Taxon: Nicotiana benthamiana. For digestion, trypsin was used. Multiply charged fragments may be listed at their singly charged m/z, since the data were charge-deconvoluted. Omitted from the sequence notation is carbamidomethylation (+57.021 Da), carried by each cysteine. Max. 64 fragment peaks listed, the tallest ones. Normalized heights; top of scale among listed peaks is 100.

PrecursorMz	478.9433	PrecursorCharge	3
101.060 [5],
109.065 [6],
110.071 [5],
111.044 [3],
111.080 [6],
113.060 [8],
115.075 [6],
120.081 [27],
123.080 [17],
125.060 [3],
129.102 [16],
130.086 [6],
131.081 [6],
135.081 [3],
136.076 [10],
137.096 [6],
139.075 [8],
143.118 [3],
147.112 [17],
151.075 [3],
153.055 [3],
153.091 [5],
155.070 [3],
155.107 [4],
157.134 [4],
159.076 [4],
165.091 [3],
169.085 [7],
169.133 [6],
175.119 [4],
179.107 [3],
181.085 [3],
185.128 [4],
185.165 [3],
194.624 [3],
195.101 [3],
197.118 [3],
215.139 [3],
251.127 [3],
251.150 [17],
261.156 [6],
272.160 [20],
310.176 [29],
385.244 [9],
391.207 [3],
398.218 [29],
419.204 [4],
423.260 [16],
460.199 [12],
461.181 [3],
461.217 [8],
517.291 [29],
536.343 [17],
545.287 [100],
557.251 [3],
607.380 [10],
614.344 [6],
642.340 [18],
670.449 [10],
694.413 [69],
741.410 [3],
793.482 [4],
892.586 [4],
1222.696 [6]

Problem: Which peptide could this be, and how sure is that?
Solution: {"IHFFPVSALLYK": "99%"}

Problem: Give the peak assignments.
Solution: 545.287 [b4] | 694.413 [y6] | 517.291 [a4] | 398.218 [b3] | 310.176 [y2] | 120.081 [imm F] | 272.160 [int. SAL] | 642.340 [b5] | 536.343 [y4] | 147.112 [y1] | 251.150 [b2] | 423.260 [y3] | 129.102 [y1-18] | 136.076 [imm Y] | 607.380 [y5] | 385.244 [int. SALL] | 614.344 [a5] | 130.086 [y1-17] | 131.081 [int. SA-28] | 110.071 [imm H] | 793.482 [y7] | 157.134 [int. AL-28] | 185.128 [int. AL] | 159.076 [int. SA] | 741.410 [b6]